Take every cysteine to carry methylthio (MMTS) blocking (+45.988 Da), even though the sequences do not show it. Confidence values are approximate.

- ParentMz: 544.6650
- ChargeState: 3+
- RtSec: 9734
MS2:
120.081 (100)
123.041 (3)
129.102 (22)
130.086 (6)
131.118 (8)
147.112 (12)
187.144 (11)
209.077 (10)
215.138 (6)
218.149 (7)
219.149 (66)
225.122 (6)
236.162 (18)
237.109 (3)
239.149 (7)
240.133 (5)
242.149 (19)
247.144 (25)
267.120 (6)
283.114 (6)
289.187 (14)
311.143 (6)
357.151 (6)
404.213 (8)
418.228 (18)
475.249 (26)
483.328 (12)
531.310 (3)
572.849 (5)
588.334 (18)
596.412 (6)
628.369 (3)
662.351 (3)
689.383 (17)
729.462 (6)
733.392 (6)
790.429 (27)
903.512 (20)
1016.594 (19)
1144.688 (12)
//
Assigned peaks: y1 147.112; y2 218.149; y3 289.187; y4 404.213; y5 475.249; y6 588.334; y7 689.383; y8 790.429; y9 903.512; y10 1016.594; y11 1144.688; y11++ 572.849; b2 247.144; b6 729.462; y1-H2O 129.102; y1-NH3 130.086; y12-NH3++ 628.369; a2 219.149; int(LT-CO) 187.144; int(LT) 215.138; int(LQ) 242.149; int(LQKL) 483.328; imm(F) 120.081
Candidate peptides:
#1 FVLQKLLTTIADAAK [very high]
Calculated monoisotopic mass: 1630.9658 Da; Precursor mass error: +4.5 ppm; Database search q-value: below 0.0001; Source protein: Pyruvate decarboxylase isozyme 1 (PDC1, P06169); Position in protein: 328-342; Species: Saccharomyces cerevisiae; Precursor neutral mass: 1630.973 Da; Order not shown by the fragments: F1-V2, L3-Q4

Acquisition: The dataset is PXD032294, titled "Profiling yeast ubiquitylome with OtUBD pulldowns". The material is from Saccharomyces cerevisiae. Digestion of the proteins employed trypsin. Data were collected on Q Exactive.